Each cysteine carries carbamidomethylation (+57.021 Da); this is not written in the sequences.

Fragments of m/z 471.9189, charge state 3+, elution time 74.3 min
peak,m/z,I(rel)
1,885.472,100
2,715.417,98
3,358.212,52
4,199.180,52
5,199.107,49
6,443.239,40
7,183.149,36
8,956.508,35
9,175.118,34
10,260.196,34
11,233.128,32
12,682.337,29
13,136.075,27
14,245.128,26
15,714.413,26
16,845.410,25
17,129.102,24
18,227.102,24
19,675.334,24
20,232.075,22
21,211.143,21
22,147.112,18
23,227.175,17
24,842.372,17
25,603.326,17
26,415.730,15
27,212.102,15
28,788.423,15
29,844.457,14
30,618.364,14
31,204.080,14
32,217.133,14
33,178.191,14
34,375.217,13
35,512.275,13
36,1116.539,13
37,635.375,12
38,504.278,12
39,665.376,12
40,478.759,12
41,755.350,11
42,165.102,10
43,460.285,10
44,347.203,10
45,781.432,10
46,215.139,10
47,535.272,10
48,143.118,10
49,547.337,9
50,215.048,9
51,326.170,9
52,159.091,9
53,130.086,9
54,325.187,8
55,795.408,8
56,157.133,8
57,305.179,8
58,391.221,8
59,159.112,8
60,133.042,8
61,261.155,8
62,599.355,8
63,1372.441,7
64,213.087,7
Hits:
* ILACAPLYHWR(+14.02) (70%)
* other (30%)
Explained peaks:
133.042 immonium C(cam)
136.075 immonium Y
159.091 immonium W
199.180 a2
227.175 b2
375.217 y2
443.239 y6(2+)
478.759 y7(2+)
512.275 y3
675.334 y4
788.423 y5
885.472 y6
956.508 y7
1116.539 y8

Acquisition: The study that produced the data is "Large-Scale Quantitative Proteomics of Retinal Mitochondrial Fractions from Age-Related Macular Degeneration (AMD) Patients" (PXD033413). The sample analysed here came from Homo sapiens. Sample details: material: retinal pigment epithelium, organelle-enriched fraction; clinical group: no AMD (Minnesota Grading System stage 1). Peptides were produced with trypsin as the protease. Which instrument? Orbitrap Fusion Lumos.